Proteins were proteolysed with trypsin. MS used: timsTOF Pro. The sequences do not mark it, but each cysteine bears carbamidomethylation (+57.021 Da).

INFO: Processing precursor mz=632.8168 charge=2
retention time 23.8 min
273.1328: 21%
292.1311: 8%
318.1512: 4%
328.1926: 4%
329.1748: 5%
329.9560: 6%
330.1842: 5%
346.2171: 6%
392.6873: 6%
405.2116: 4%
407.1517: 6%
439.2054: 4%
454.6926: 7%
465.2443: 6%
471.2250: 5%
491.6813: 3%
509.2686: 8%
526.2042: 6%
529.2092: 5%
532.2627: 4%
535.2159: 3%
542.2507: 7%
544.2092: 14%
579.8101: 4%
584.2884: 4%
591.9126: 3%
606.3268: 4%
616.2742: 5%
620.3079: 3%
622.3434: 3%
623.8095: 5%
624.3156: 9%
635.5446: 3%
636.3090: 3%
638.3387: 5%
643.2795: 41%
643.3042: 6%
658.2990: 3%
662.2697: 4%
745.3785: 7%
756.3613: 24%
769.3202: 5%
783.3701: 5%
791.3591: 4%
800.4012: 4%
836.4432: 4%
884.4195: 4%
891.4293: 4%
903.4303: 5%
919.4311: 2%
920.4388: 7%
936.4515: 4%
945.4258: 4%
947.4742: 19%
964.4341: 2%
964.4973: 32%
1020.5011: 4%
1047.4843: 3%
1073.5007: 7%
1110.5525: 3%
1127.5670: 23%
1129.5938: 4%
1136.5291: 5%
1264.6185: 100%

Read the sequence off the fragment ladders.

The neutral mass is 1263.619 Da for the 2+ precursor at m/z 632.8168.

Beginning at water plus a proton (19.018), read the y ions from the C-terminus:
y ion 509.2686: +490.2508 = residues not identified by this step
y ion 622.3434: +113.0748 = L/I
y ion 836.4432: +214.0998 = a gap (could be D + V, in either order)
y ion 964.4973: +128.0541 = Q
y ion 1127.5670: +163.0697 = Y
Going from the last y ion to the whole peptide (MH+): 137.06 = H

Reading the b ions from the N-terminus, with a proton (1.007) as the start:
b ion 544.2092: +543.2019 = residues not identified by this step
b ion 643.2795: +99.0703 = V
b ion 756.3613: +113.0818 = L/I
b ion 919.4311: +163.0698 = Y
b ion 1047.4843: +128.0532 = Q
MH+ - H2O - last b ion: 199.13 = a gap (could be A + K, in either order)

The complement of y 836.4432 lies 115.02 from b 544.2092: D

Partial sequence: HYQDVLYQ[gap 199.13]. L stands for leucine or isoleucine, which have the same mass.

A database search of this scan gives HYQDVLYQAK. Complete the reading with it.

The gap of 199.13 is AK, calculated 199.132.
The peptide's calculated mass is 1263.625 Da.

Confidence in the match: 0.99
Peak labels:
ion	m/z
prec	1264.6185
b5	643.2795
y8	964.4973
b6	756.3613
y9	1127.5670
a2	273.1328
y8-NH3	947.4742
b4	544.2092
y4	509.2686
YQD internal	407.1517
b4-H2O	526.2042
y3-NH3	329.1748
prec-H2O++	623.8095
a7	891.4293
y7	836.4432
LYQ internal	405.2116
y3-H2O	328.1926
y5	622.3434
b8	1047.4843
y9-NH3	1110.5525
b7	919.4311